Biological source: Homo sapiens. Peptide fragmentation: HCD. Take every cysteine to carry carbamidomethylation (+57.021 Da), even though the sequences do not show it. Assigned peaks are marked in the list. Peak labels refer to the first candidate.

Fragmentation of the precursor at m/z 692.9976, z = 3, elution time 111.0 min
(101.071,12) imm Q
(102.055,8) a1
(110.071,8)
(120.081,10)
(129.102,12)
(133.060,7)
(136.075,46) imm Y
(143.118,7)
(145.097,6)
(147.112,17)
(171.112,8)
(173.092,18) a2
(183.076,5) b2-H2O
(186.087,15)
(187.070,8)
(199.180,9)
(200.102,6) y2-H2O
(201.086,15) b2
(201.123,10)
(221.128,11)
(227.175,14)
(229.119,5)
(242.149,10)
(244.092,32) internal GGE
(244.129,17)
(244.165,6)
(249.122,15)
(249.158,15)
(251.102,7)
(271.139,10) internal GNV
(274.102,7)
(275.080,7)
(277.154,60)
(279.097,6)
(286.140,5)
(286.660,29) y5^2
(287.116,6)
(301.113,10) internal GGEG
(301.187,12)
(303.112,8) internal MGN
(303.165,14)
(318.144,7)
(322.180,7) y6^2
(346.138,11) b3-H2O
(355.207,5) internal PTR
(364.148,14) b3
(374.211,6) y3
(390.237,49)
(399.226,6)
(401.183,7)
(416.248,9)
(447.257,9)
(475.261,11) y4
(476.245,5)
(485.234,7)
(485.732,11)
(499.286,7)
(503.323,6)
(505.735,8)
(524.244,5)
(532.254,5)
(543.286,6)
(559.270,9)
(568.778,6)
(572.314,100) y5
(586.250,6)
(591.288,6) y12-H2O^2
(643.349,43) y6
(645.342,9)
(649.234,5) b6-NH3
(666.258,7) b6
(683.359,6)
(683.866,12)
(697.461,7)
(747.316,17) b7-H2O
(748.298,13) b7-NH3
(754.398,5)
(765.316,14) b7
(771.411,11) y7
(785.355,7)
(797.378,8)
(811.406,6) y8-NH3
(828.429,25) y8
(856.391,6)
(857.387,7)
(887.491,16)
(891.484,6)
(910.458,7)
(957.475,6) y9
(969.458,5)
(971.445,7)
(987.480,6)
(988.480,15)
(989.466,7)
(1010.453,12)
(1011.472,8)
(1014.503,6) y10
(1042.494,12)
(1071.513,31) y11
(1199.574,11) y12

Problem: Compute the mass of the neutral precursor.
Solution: 2075.971 Da, the result of (m/z minus 1.00728) times 3.

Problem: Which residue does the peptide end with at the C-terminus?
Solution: That is alanine (A).

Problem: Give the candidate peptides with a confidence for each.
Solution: EAYMGNVLQGGEGQAPTRQA
Confidence in the match: 0.99

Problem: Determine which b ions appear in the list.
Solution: b2, b3, b6 and b7.